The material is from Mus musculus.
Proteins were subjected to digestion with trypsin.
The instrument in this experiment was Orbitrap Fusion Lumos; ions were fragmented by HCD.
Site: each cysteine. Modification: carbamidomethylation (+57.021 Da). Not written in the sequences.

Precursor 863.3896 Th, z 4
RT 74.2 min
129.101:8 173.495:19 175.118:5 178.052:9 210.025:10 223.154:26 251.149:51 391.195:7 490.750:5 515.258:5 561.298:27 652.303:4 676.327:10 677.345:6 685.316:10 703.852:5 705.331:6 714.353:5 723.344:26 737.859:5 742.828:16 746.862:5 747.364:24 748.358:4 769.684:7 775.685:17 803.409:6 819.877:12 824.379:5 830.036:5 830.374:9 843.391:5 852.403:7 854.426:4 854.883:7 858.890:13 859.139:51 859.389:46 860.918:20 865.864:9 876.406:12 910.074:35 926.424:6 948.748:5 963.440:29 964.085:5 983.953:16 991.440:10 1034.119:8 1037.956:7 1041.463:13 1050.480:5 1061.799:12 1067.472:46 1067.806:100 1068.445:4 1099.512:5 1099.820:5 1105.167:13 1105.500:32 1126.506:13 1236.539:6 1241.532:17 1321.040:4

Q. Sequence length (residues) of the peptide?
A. 30 residues in total.

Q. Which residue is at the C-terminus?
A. Arginine, i.e. R.

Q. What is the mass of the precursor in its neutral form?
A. M = (m/z − 1.00728) × 4 = 3449.529 Da.

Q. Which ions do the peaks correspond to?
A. 175.118: y1; 391.195: y3; 561.298: y5; 676.327: y6; 747.364: y7; 876.406: y8; 963.440: y9; 1126.506: y10; 1241.532: y11; 685.316: y12^2; 742.828: y13^2; 865.864: y15^2; 910.074: y24^3; 1067.472: y28^3; 1105.167: y29^3; 251.149: b2; 723.344: b6; 490.750: b8^2; 746.862: b13^2; 803.409: b14^2; 860.918: b15^2; 983.953: b17^2; 1041.463: b18^2; 775.685: b20^3; 830.036: b21^3; 964.085: b25^3; 859.389: y8-NH3; 705.331: b6-H2O; 737.859: b13-H2O^2; 852.403: b15-NH3^2; 223.154: a2; 858.890: parent-H2O^4; 859.139: parent-NH3^4; 830.374: b21^3+i; 1067.806: y28^3+i; 1105.500: y29^3+i

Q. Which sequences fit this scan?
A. HLTQQDTRPAEQSLDMDDKDYSEADGLSER 99%

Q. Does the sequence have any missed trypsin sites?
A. No cut occurred after K19, so the count is 1.

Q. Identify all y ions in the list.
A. y1, y3, y5, y6, y7, y8, y9, y10, y11, y12, y13, y15, y24, y28 and y29.

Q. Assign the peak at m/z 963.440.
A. The signal at m/z 963.440 corresponds to y9, namely the last 9 residues (SEADGLSER), charge 1+.

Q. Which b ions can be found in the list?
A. b2, b6, b8, b13, b14, b15, b17, b18, b20, b21 and b25.